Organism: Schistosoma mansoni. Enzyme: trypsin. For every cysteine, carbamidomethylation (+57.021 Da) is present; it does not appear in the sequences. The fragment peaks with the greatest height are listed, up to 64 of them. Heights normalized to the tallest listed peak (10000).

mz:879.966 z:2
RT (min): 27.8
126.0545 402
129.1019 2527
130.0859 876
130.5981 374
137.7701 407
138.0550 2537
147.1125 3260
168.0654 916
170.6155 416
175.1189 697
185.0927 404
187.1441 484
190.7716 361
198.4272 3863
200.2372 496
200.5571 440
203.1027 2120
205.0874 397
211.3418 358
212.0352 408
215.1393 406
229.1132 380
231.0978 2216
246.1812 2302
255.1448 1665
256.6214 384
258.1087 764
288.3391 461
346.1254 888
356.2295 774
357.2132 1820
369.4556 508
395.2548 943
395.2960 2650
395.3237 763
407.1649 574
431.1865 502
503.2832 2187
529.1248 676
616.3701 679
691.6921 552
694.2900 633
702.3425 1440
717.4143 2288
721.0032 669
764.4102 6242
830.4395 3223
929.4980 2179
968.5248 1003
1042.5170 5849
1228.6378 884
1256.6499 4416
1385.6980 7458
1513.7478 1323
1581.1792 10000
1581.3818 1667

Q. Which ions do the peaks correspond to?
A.
- 147.1125: y1 +K
- 246.1812: y2 +V
- 503.2832: y4 +EQ
- 616.3701: y5 +I
- 717.4143: y6 +T
- 929.4980: y8 +PD
- 231.0978: b2 +TE
- 346.1254: b3 +D
- 702.3425: b6 +SLR
- 830.4395: b7 +K
- 1042.5170: b9 +PD
- 1256.6499: b11 +TI
- 1385.6980: b12 +E
- 1513.7478: b13 +Q
- 129.1019: y1-H2O
- 130.0859: y1-NH3
- 356.2295: y3-H2O
- 357.2132: y3-NH3
- 203.1027: a2
- 187.1441: internal-TI-CO
- 215.1393: internal-TI
- 258.1087: internal-EQ

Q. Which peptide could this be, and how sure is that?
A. TEDSLRKPDTIEQVK [0.99]

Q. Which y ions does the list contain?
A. y1, y2, y4, y5, y6 and y8.

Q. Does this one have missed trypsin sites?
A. Yes, 1; the enzyme did not cut after R6.

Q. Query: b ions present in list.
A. b2, b3, b6, b7, b9, b11, b12 and b13.

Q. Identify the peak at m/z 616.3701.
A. Peak m/z 616.3701 -> y5: the last 5 residues (IEQVK), charge 1+.